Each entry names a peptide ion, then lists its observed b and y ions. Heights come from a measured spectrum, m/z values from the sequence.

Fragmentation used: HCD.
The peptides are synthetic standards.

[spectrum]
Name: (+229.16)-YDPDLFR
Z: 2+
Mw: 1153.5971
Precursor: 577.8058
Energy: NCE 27
#m/z,RelativeIntensity,label
175.119,160,y1
322.187,10,y2
393.234,40,b1
435.271,440,y3
508.260,999,b2
647.351,789,y5
720.340,320,b4
762.378,10,y6
833.424,80,b5
980.493,40,b6

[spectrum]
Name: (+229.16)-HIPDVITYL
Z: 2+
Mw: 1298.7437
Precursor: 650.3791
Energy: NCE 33
#m/z,RelativeIntensity,label
132.102,27,y1
295.165,410,y2
346.700,493,b4^2+
367.229,192,b1
396.234,999,b5^2+
452.776,246,b6^2+
480.313,794,b2
503.300,260,b7^2+
584.832,27,b8^2+
692.393,370,b4
791.461,630,b5
904.545,370,b6
1005.593,137,b7

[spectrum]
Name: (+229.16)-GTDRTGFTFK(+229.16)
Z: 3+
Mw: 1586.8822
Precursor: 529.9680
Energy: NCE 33
#m/z,RelativeIntensity,label
262.176,53,y2^2+
287.192,53,b1
312.700,79,y3^2+
330.187,315,b4^2+
376.276,683,y1
380.711,79,b5^2+
388.239,53,b2
409.222,79,b6^2+
482.756,79,b7^2+
503.266,579,b3
523.344,894,y2
533.280,105,b8^2+
543.319,999,y7^2+
600.832,79,y8^2+
606.814,79,b9^2+
624.392,683,y3
771.460,105,y4
828.482,158,y5
929.529,158,y6

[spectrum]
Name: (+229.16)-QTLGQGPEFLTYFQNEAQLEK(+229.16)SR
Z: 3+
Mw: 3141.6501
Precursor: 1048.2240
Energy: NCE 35
#m/z,RelativeIntensity,label
120.081,400,immonium F
175.119,170,y1
310.208,170,y3^2+
358.229,569,b1
374.729,40,y4^2+
431.271,150,y5^2+
459.276,480,b2
495.301,40,y6^2+
530.819,290,y7^2+
572.361,549,b3
595.341,90,y8^2+
619.409,220,y3
629.382,410,b4
652.362,130,y9^2+
716.391,140,y10^2+
748.451,170,y4
757.441,999,b5
789.925,270,y11^2+
814.462,899,b6
861.536,250,y5
871.457,180,y12^2+
911.515,50,b7
921.981,230,y13^2+
978.523,130,y14^2+
989.594,210,y6
1040.557,869,b8
1052.057,160,y15^2+
1060.631,400,y7
1165.105,190,y17^2+
1187.626,450,b9
1189.674,240,y8
1193.616,290,y18^2+
1257.645,70,y19^2+
1286.156,210,y20^2+
1300.710,250,b10
1303.717,529,y9
1342.698,90,y21^2+
1393.222,120,y22^2+
1401.758,150,b11
1431.775,300,y10
1484.776,140,b22^2+
1564.821,80,b12
1578.844,380,y11
1741.907,160,y12
1842.955,130,y13

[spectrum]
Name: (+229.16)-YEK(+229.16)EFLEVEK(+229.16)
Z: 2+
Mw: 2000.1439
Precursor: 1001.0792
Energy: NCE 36
#m/z,RelativeIntensity,label
376.276,999,y1
393.234,230,b1
505.318,480,y2
522.276,290,b2
604.387,430,y3
634.868,90,b6^2+
699.389,310,b7^2+
733.429,280,y4
740.445,320,y8^2+
748.924,100,b8^2+
804.966,200,y9^2+
813.445,130,b9^2+
846.513,230,y5
879.534,320,b3
993.582,410,y6
1008.577,490,b4
1122.624,220,y7
1155.645,440,b5
1268.729,340,b6
1397.772,659,b7
1479.882,100,y8
1496.840,290,b8
1608.925,120,y9
1625.883,240,b9

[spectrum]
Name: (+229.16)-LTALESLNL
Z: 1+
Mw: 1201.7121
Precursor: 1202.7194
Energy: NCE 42
#m/z,RelativeIntensity,label
246.145,10,y2
343.254,829,b1
444.302,999,b2
515.339,889,b3
628.423,340,b4
757.466,280,b5
844.498,80,b6

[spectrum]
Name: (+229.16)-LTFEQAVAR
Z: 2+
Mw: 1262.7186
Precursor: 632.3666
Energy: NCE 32
#m/z,RelativeIntensity,label
175.119,999,y1
246.156,130,y2
343.254,719,b1
345.224,70,y3
416.262,70,y4
444.302,310,b2
544.320,410,y5
591.370,250,b3
673.363,80,y6
720.413,330,b4
820.431,160,y7
848.472,240,b5
919.509,390,b6
921.479,480,y8
1018.577,190,b7
1089.614,150,b8

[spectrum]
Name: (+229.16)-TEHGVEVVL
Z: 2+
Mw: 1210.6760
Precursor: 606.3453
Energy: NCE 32
#m/z,RelativeIntensity,label
231.170,40,y2
327.674,160,b4^2+
377.208,150,b5^2+
441.730,999,b6^2+
460.260,20,b2
491.264,370,b7^2+
540.798,40,b8^2+
597.319,40,b3
654.341,30,b4
753.409,30,b5
882.452,40,b6
981.520,20,b7

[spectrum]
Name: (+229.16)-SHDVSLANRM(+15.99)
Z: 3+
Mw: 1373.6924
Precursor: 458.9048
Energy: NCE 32
#m/z,RelativeIntensity,label
166.053,20,y1
227.634,310,b2^2+
285.148,999,b3^2+
317.202,40,b1
334.682,130,b4^2+
378.198,170,b5^2+
434.740,10,b6^2+
436.197,80,y3
454.261,170,b2
507.234,310,y4
569.288,529,b3
620.318,150,y5
668.357,50,b4
707.350,370,y6
755.389,70,b5
806.419,40,y7

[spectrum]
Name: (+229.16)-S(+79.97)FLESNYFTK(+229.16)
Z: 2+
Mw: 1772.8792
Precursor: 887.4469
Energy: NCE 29
#m/z,RelativeIntensity,label
376.276,819,y1
397.169,839,b1
477.323,699,y2
544.237,120,b2
624.392,669,y3
657.321,360,b3
786.364,549,b4
873.396,90,b5
901.498,400,y5
987.439,120,b6
988.530,999,y6
1117.573,569,y7
1150.502,160,b7
1230.657,360,y8
1377.725,539,y9

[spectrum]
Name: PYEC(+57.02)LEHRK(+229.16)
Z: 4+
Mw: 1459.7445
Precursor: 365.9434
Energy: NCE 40
#m/z,RelativeIntensity,label
223.817,40,y3^3+
261.123,779,b2
266.692,230,y2^2+
335.222,819,y3^2+
376.276,999,y1
390.166,360,b3
399.743,250,y4^2+
456.285,140,y5^2+
536.300,160,y6^2+
550.197,70,b4
600.821,80,y7^2+
669.436,60,y3

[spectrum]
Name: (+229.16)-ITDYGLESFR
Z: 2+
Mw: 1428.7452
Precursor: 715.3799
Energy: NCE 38
#m/z,RelativeIntensity,label
175.119,769,y1
322.187,130,y2
343.254,500,b1
409.219,559,y3
444.302,130,b2
538.262,60,y4
559.329,939,b3
651.346,30,y5
708.367,120,y6
722.392,130,b4
779.414,589,b5
871.431,999,y7
892.498,250,b6
986.458,110,y8
1021.540,210,b7
1087.505,370,y9
1108.572,100,b8
1255.641,110,b9